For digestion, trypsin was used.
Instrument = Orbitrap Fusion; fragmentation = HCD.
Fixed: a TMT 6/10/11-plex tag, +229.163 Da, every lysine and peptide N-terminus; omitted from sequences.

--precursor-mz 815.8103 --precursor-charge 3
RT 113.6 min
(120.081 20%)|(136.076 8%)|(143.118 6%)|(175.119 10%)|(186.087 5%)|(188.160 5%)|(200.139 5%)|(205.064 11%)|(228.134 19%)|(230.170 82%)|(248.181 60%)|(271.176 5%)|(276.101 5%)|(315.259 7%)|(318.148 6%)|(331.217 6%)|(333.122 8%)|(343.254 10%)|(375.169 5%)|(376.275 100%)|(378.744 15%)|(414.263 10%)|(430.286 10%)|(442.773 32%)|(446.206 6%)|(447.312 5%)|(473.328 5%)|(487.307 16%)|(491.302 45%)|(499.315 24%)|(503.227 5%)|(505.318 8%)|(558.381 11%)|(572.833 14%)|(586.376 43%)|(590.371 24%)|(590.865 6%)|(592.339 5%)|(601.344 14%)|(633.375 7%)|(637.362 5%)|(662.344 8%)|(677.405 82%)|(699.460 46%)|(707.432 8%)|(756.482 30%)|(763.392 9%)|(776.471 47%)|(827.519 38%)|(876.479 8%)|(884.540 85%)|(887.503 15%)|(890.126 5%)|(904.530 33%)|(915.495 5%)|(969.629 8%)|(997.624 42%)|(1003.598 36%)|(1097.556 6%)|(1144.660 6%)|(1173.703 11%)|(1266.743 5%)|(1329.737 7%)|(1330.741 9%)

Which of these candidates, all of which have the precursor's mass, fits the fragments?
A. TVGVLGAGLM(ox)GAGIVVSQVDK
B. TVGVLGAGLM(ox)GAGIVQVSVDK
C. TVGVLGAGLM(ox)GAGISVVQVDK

Candidate B, TVGVLGAGLM(ox)GAGIVQVSVDK.

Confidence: 99%
Peak assignments: 376.275 is y1; 491.302 is y2; 590.371 is y3; 677.405 is y4; 776.471 is y5; 904.530 is y6; 1003.598 is y7; 1173.703 is y9; 331.217 is b1; 430.286 is b2; 487.307 is b3; 586.376 is b4; 699.460 is b5; 756.482 is b6; 827.519 is b7; 884.540 is b8; 997.624 is b9; 1144.660 is b10; 1329.737 is b13; 887.503 is y6-NH3; 558.381 is a4; 969.629 is a9; 186.087 is int(GAG); 200.139 is int(VQ-CO); 205.064 is int(M(ox)G); 228.134 is int(VQ); 276.101 is int(M(ox)GA); 318.148 is int(GLM(ox)); 333.122 is int(M(ox)GAG); 375.169 is int(GLM(ox)G); 230.170 is whole tag; 1330.741 is b13 M+1